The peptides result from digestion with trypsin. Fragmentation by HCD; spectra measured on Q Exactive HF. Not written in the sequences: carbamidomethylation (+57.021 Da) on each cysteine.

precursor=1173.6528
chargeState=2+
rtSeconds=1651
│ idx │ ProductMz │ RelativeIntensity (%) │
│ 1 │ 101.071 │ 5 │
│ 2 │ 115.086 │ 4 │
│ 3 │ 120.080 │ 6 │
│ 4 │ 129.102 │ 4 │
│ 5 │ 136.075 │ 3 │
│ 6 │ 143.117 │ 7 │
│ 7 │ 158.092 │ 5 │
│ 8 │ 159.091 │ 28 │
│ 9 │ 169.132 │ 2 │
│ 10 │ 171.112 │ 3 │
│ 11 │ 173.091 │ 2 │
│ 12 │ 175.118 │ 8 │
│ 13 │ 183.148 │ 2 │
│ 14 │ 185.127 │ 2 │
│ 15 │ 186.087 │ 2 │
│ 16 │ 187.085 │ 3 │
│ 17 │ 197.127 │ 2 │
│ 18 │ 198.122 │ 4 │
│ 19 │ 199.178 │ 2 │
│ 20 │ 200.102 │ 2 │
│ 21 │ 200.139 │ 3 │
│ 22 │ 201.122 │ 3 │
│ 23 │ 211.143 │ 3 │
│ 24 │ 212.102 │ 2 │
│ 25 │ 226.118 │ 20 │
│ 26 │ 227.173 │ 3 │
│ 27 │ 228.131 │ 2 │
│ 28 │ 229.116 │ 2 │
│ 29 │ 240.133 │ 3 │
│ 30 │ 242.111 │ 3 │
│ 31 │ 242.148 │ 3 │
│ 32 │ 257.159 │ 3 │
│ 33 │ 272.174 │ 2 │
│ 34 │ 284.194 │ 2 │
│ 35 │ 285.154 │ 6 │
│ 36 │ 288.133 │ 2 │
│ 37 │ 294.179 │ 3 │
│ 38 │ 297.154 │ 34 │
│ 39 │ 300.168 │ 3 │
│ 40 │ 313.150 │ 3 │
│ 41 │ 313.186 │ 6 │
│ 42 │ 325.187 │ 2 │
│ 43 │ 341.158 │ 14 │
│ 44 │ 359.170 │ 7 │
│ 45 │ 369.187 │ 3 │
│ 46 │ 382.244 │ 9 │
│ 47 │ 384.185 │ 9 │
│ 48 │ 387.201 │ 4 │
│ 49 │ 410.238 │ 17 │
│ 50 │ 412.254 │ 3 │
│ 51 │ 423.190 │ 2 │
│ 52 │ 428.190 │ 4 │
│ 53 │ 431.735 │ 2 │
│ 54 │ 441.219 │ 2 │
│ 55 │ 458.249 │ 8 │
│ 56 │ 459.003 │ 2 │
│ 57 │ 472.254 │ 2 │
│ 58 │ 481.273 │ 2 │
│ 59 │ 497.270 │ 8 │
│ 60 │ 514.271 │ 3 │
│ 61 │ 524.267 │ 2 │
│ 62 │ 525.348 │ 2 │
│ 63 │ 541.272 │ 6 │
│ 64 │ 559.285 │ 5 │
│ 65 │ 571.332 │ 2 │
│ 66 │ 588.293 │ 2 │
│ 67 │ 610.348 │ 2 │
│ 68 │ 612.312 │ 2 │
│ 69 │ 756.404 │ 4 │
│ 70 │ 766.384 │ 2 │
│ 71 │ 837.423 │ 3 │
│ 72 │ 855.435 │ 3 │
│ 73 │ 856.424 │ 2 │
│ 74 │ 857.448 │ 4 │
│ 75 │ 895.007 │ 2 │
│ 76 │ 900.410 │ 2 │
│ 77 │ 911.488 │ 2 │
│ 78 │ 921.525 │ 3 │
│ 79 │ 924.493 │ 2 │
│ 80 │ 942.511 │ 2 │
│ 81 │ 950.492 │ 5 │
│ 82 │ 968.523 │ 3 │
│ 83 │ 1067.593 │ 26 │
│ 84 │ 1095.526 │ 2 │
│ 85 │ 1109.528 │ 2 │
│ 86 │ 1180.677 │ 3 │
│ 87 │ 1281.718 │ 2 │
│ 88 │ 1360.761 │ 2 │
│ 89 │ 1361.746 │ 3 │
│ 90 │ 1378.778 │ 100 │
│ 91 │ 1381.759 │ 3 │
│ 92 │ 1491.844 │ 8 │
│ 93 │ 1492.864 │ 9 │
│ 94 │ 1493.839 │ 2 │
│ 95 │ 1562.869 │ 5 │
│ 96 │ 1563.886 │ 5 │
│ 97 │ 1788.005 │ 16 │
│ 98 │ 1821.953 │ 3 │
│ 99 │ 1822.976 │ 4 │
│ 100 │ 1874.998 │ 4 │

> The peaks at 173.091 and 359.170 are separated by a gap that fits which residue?
The gap comes to 186.079. The residue that fits is tryptophan (W), residue mass 186.079.

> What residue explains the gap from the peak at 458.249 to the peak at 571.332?
Spacing 113.083 -> leucine or isoleucine (L/I), residue mass 113.084.

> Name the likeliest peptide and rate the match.
ATWLSPQAIPTLPLTGQLPWR
Estimated confidence: confident

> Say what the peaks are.
y12 1378.778
internal PQA 297.154
immonium W 159.091
y9 1067.593
internal PQ 226.118
internal PQAI 410.238
y16 1788.005
b3-H2O 341.158
internal SPQA 384.185
y3 458.249
y1 175.118
internal PLTGQ 497.270
b3 359.170
internal QAI 313.186
b5-H2O 541.272
y1-NH3 158.092
b5 559.285
immonium Q 101.071
internal PQ-CO 198.122
internal WLS 387.201
y6 756.404
internal WLS-H2O 369.187
internal SPQ 313.150
b8-H2O 837.423
y10 1180.677
y12-NH3 1361.746
b8 855.435
b9 968.523
internal QL 242.148
internal WL 300.168
internal IP 211.143
internal LS 201.122
y11 1281.718
internal TW 288.133
b7-H2O 766.384
y3-NH3 441.219
y4 571.332
internal WL-CO 272.174
internal QA 200.102
internal IP-CO 183.148
internal GQ 186.087
y12-H2O 1360.761
b4 472.254
b2 173.091
internal AI 185.127

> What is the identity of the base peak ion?
Assignment for m/z 1378.778: y12, i.e. the last 12 residues (PTLPLTGQLPWR), charge 1+.

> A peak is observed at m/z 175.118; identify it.
m/z 175.118 is due to y1, that is, the last residue (R), charge 1+.

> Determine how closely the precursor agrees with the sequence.
Theoretical m/z 1173.6521; mass error +0.6 ppm.

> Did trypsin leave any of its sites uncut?
Missed cleavages: none.